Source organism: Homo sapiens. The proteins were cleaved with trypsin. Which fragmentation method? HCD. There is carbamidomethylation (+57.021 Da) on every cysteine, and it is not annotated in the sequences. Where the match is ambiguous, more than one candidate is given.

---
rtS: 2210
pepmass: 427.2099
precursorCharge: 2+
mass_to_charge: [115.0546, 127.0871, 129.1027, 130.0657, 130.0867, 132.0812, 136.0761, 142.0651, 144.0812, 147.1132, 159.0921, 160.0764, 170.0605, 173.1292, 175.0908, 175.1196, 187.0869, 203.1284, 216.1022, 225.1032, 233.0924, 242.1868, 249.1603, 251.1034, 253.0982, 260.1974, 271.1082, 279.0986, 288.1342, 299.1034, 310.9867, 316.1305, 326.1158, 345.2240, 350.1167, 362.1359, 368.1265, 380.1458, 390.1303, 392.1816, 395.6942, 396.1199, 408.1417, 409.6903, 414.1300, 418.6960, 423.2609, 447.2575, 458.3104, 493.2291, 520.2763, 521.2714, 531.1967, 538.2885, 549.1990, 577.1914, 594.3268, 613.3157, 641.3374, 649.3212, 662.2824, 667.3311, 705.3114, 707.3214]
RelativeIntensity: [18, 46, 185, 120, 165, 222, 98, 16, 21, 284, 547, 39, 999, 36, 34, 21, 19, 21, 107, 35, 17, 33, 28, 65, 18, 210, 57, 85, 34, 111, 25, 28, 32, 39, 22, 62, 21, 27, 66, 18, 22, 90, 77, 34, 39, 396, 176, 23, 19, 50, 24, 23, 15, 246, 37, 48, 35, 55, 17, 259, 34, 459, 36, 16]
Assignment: WEN(+0.98)YLK, 99%
Chemical formula: C41H56N8O12 | Observed mass: 852.405 Da | Residues whose order the peaks leave open: none
Explained peaks: immonium W 159.0921 | y5 667.3311 | parent-NH3++ 418.6960 | y1 147.1132 | y5-H2O 649.3212 | y4 538.2885 | y2 260.1974 | y1-H2O 129.1027 | y3 423.2609 | y1-NH3 130.0867 | immonium Y 136.0761 | int N(+0.98)Y 279.0986 | int EN(+0.98)Y 408.1417 | int EN(+0.98)Y-H2O 390.1303 | int N(+0.98)Y-CO 251.1034 | b4-NH3 577.1914 | b3-NH3 414.1300 | a2 288.1342 | y2-H2O 242.1868 | b2 316.1305 | y4-H2O 520.2763 | int N(+0.98)YL 392.1816